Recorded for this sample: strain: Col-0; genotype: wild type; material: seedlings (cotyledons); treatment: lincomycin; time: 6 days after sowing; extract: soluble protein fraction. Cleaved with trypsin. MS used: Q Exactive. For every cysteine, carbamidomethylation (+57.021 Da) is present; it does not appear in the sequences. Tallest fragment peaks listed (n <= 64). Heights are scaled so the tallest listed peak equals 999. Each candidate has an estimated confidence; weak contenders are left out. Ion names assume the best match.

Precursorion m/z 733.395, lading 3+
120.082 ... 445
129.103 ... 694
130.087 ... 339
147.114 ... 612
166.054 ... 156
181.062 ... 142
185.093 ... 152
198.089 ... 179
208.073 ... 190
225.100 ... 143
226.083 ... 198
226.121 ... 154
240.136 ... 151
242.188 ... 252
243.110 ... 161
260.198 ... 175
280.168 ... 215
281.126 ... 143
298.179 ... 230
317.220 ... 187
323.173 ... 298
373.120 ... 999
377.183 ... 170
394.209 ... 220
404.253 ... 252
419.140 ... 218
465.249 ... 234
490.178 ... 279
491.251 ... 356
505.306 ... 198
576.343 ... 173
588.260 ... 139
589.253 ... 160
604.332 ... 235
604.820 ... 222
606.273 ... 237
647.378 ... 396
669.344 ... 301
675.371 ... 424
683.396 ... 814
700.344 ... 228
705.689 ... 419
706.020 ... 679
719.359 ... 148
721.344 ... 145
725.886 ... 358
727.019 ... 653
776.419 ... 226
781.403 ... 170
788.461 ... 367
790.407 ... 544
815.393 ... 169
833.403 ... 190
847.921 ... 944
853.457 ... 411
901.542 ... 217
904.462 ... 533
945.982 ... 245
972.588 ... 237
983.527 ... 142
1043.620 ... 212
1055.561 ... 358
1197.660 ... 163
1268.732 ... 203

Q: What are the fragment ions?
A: y1 = 147.114; y5 = 491.251; y6 = 604.332; y7 = 675.371; y8 = 788.461; y9 = 901.542; y10 = 972.588; y11 = 1043.620; y13 = 1268.732; y14^2 = 683.396; b5 = 606.273; b6 = 719.359; b7 = 833.403; y1-H2O = 129.103; y1-NH3 = 130.087; b3-NH3 = 419.140; b4-NH3 = 490.178; b5-H2O = 588.260; b5-NH3 = 589.253; b7-H2O = 815.393; int. PPQ = 323.173; int. PPQA = 394.209; int. PPQAA = 465.249; Imm-F = 120.082

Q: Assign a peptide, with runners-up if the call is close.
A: QFCAVINPPQAAILAIGSAEK, probability 99%

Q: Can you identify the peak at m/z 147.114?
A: m/z 147.114 is due to y1, that is, the last residue (K), charge 1+.

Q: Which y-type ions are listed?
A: y1, y5, y6, y7, y8, y9, y10, y11, y13 and y14.